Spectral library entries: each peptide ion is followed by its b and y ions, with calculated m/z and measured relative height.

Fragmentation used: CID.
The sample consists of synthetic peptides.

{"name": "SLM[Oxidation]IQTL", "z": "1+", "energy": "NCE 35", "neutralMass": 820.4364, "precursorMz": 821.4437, "mz": [348.159, 361.208, 461.243, 474.292, 589.301, 621.328, 690.349], "RelativeIntensity": [19, 5, 25, 5, 57, 11, 100], "label": ["b(3)", "y(3)", "b(4)", "y(4)", "b(5)", "y(5)", "b(6)"]}

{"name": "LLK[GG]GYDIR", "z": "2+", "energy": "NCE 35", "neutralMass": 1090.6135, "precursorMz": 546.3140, "mz": [175.119, 227.175, 288.203, 403.230, 433.230, 459.258, 469.313, 489.772, 526.335, 566.293, 623.315, 689.398, 804.425, 865.453, 917.509, 978.537], "RelativeIntensity": [8, 5, 100, 7, 64, 1, 54, 24, 6, 5, 66, 6, 58, 31, 5, 1], "label": ["y(1)", "b(2)", "y(2)", "y(3)", "y(6)^2+", "b(7)^2+", "b(3)", "y(7)^2+", "b(4)", "y(4)", "y(5)", "b(5)", "b(6)", "y(6)", "b(7)", "y(7)"]}

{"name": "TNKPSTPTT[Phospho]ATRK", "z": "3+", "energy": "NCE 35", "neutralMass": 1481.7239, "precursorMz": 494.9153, "mz": [216.098, 238.153, 303.214, 315.166, 328.660, 344.193, 363.693, 379.184, 404.262, 414.217, 427.710, 441.246, 475.299, 478.234, 504.724, 521.750, 528.278, 540.242, 570.276, 629.325, 634.324, 656.313, 668.816, 691.345, 757.360, 827.426, 854.413, 1008.440, 1042.493], "RelativeIntensity": [14, 6, 1, 1, 1, 8, 3, 9, 10, 11, 32, 3, 21, 20, 1, 34, 2, 3, 100, 17, 55, 5, 6, 8, 3, 1, 4, 2, 1], "label": ["b(2)", "y(4)^2+", "y(2)", "b(6)^2+", "y(5)^2+", "b(3)", "b(7)^2+", "y(6)^2+", "y(3)", "b(8)^2+", "y(7)^2+", "b(4)", "y(4)", "y(8)^2+", "b(9)^2+", "y(9)^2+", "b(5)", "b(10)^2+", "y(10)^2+", "b(6)", "y(11)^2+", "y(5)", "b(12)^2+", "y(12)^2+", "y(6)", "b(8)", "y(7)", "b(9)", "y(9)"]}

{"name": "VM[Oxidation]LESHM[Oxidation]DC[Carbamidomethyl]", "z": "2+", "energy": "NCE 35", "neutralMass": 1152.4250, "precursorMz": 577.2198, "mz": [179.048, 247.111, 294.075, 360.195, 397.626, 430.686, 441.111, 488.199, 489.238, 527.686, 576.270, 665.202, 713.329, 794.244, 860.364, 907.328, 975.391, 1054.364], "RelativeIntensity": [6, 44, 8, 14, 2, 2, 16, 20, 24, 27, 3, 28, 5, 29, 9, 100, 28, 2], "label": ["y(1)", "b(2)", "y(2)", "b(3)", "y(6)^2+", "b(7)^2+", "y(3)", "b(8)^2+", "b(4)", "y(8)^2+", "b(5)", "y(5)", "b(6)", "y(6)", "b(7)", "y(7)", "b(8)", "y(8)"]}

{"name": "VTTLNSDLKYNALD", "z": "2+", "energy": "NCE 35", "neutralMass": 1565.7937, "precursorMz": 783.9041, "mz": [247.129, 302.171, 318.166, 415.255, 432.209, 476.243, 519.759, 529.298, 568.303, 576.780, 595.272, 616.330, 625.325, 633.322, 660.843, 683.846, 717.385, 723.367, 731.357, 734.370, 836.451, 844.441, 951.478, 972.536, 1038.510, 1135.599, 1152.553, 1249.642, 1265.637, 1320.679, 1366.685], "RelativeIntensity": [6, 3, 3, 4, 4, 3, 2, 10, 2, 5, 13, 10, 15, 5, 70, 13, 100, 24, 15, 7, 16, 17, 11, 13, 25, 17, 31, 15, 6, 31, 7], "label": ["y(2)", "b(3)", "y(3)", "b(4)", "y(4)", "y(8)^2+", "y(9)^2+", "b(5)", "b(10)^2+", "y(10)^2+", "y(5)", "b(6)", "b(11)^2+", "y(11)^2+", "b(12)^2+", "y(12)^2+", "b(13)^2+", "y(6)", "b(7)", "y(13)^2+", "y(7)", "b(8)", "y(8)", "b(9)", "y(9)", "b(10)", "y(10)", "b(11)", "y(11)", "b(12)", "y(12)"]}